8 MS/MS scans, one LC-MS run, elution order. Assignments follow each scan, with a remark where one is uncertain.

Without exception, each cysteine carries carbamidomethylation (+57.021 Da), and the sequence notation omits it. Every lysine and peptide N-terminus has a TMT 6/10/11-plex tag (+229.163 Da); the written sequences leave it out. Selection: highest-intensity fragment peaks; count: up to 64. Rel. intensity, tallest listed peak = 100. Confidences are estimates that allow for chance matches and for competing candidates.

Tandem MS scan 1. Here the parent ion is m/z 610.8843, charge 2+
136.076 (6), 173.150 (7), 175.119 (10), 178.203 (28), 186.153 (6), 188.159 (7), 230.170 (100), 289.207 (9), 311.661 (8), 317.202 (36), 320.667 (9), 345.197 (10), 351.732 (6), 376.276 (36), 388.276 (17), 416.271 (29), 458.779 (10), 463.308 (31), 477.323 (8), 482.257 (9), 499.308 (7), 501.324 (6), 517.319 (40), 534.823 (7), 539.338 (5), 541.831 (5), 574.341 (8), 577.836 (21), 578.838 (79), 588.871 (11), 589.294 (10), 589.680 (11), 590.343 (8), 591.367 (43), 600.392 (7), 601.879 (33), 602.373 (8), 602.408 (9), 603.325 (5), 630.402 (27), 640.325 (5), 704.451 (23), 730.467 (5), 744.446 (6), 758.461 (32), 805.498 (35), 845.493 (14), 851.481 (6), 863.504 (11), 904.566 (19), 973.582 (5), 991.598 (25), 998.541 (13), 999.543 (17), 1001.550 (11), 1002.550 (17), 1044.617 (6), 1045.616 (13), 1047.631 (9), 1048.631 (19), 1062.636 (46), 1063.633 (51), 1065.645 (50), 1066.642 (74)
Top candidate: SVTIQSK
Posterior probability: 0.90
Modified residues: only the fixed ones; Intensity explained: 45%; Precursor neutral mass: 1219.754 Da; Stretches of unproven order: none
Peak assignments: 230.170 [cleaved tag], 591.367 [y3], 517.319 [b3], 376.276 [y1], 317.202 [b1], 805.498 [y5], 601.879 [parent-H2O++], 758.461 [b5], 463.308 [y2], 416.271 [b2], 630.402 [b4], 704.451 [y4], 904.566 [y6], 388.276 [a2], 845.493 [b6], 289.207 [a1], 602.408 [a4], 602.373 [parent-NH3++], 574.341 [y3-NH3], 499.308 [b3-H2O], 730.467 [a5]

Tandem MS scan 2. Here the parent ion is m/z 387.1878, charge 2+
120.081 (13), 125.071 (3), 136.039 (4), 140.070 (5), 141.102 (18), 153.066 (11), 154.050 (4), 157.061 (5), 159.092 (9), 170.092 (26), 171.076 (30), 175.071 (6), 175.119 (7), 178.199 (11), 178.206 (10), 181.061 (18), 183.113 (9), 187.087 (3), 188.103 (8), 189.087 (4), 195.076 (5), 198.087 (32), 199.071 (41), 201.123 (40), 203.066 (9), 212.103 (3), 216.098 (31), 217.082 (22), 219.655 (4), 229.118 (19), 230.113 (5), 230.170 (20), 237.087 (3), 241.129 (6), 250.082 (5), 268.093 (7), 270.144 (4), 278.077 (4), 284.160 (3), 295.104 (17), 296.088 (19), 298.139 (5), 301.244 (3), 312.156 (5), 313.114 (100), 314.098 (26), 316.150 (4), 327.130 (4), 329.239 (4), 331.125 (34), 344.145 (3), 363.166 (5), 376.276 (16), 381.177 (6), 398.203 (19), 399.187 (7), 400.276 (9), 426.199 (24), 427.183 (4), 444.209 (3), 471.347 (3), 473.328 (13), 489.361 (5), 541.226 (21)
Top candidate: unknown
Precursor neutral mass: 772.361 Da

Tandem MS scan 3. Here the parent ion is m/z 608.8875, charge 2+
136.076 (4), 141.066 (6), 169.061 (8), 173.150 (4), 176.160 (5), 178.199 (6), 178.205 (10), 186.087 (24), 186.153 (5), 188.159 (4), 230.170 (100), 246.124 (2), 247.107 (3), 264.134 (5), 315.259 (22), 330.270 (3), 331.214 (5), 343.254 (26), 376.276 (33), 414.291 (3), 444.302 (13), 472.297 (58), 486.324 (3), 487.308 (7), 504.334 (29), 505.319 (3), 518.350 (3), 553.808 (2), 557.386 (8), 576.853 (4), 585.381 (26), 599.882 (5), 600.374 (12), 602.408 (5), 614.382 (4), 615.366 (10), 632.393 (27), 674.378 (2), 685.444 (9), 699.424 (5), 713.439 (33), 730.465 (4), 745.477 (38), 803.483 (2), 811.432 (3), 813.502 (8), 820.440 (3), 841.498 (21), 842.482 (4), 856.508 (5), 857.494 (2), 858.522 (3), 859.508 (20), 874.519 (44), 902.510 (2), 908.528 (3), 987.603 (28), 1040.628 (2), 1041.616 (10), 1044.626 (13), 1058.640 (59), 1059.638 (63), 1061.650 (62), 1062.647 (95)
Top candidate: no reliable match
Precursor neutral mass: 1215.760 Da

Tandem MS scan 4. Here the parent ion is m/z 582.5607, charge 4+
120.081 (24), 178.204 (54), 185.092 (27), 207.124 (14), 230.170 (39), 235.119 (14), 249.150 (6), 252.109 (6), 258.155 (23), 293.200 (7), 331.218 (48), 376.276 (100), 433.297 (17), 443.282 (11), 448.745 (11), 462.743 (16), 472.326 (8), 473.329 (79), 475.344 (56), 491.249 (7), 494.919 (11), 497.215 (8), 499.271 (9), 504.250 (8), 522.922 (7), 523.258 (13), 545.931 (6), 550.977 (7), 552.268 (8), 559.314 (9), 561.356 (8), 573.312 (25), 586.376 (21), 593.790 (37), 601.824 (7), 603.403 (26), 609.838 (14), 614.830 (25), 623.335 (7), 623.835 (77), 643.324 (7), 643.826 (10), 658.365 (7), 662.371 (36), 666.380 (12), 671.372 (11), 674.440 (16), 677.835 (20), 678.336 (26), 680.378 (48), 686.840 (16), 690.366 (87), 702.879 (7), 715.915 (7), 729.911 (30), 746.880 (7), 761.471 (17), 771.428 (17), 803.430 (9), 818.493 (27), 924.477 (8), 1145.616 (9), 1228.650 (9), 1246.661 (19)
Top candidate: no confident match
Precursor neutral mass: 2326.214 Da

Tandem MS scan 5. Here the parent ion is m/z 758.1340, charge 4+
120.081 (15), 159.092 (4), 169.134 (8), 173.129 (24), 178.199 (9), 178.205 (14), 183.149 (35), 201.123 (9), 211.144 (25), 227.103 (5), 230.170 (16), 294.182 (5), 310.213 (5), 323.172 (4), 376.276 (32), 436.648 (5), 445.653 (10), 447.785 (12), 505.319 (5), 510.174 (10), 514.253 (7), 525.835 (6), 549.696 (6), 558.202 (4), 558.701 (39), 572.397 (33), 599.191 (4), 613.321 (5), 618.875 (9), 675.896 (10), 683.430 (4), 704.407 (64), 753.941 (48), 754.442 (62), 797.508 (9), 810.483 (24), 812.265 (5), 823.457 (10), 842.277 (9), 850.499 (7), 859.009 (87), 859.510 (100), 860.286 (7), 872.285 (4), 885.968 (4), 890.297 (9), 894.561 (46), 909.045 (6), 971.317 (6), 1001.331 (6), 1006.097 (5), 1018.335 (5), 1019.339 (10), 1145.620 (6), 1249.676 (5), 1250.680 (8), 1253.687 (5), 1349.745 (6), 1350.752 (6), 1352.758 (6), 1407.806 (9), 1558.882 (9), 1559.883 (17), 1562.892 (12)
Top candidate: unassigned
Precursor neutral mass: 3028.507 Da

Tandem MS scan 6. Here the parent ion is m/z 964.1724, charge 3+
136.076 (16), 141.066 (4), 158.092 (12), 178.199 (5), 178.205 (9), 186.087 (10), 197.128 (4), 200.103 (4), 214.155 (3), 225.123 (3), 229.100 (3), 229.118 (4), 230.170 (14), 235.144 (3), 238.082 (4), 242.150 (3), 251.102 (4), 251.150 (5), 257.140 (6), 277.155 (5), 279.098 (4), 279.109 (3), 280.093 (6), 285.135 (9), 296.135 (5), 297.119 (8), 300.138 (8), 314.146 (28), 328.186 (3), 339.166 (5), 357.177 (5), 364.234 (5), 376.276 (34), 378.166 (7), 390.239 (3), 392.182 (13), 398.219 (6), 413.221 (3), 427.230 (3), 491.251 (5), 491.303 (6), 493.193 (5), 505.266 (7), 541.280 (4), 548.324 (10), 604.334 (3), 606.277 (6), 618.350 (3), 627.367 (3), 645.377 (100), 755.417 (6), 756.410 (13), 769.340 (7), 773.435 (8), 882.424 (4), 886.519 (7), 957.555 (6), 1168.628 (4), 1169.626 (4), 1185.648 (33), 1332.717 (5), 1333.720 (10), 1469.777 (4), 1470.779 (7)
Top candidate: no reliable match
Precursor neutral mass: 2889.495 Da

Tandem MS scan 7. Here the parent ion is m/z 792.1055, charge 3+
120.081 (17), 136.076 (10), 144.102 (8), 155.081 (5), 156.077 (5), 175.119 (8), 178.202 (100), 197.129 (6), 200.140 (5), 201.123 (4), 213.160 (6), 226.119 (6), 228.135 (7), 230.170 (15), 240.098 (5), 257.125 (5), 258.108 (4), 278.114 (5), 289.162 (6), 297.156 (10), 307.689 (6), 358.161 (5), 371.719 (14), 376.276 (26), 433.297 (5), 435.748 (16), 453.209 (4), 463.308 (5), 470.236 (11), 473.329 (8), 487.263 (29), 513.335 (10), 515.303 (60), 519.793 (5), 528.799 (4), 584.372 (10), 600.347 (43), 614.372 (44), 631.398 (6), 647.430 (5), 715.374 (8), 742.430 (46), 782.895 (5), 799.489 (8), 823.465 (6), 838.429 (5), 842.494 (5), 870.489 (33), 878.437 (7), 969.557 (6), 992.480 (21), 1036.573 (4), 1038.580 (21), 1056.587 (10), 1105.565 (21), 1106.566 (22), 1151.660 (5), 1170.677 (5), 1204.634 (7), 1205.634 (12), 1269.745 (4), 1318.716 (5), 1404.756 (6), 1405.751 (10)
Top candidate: not identified
Precursor neutral mass: 2373.295 Da
Some peaks fit a peptide that may have been co-isolated: GIDVQQVSLVINYDLPTNR [z=3] - 175.119 [y1], 289.162 [y2], 487.263 [y4], 515.303 [b3], 600.347 [y5], 614.372 [b4], 715.374 [y6], 742.430 [b5], 870.489 [b6], 878.437 [y7], 969.557 [b7], 992.480 [y8], 1056.587 [b8], 1105.565 [y9], 1204.634 [y10], 1404.756 [y12]

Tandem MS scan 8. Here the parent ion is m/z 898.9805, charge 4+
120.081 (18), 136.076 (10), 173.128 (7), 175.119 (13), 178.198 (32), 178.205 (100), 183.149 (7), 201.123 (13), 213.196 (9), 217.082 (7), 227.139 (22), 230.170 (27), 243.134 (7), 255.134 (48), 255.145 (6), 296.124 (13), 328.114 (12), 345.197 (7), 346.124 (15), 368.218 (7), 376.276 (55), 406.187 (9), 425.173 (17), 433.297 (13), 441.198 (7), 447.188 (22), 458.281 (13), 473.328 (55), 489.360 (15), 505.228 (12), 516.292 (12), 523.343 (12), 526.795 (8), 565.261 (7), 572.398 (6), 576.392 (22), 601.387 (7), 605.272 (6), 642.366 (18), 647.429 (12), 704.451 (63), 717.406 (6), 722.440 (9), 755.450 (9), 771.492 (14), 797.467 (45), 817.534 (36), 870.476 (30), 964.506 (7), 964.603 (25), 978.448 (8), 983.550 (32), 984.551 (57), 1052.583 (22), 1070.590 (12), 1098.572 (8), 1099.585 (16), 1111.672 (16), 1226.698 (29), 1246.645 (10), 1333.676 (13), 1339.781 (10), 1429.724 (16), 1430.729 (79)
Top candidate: DLPSIDLSLVSEDDDAIYFLGNSLGLQPK
Posterior probability: 0.90
Modified residues: only the fixed ones; Intensity explained: 23%; Precursor neutral mass: 3591.893 Da; Stretches of unproven order: P3-S4, L7-S8, L9-L24, G25-L26
Peak assignments: 376.276 [y1], 473.328 [y2], 870.476 [b6], 230.170 [cleaved tag], 1052.583 [b8-H2O], 642.366 [b4], 120.081 [immonium F], 771.492 [y5], 458.281 [b2], 1070.590 [b8], 136.076 [immonium Y], 755.450 [b5], 601.387 [y3], 345.197 [b1]

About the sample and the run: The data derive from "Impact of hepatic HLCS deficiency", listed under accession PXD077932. Species: Mus musculus. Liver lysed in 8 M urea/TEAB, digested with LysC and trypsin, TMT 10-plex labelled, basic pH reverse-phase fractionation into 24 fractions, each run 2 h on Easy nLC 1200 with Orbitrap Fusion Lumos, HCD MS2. Sample details: run type: fraction series; material: liver; genotype: Hlcs floxed; time: 24 h fasted; tmt mix: eGFP-injected control and iCre-injected Hlcs liver knockout; fraction: 7. The proteins had been digested by trypsin. Note that the data were acquired on Orbitrap Fusion Lumos with HCD fragmentation.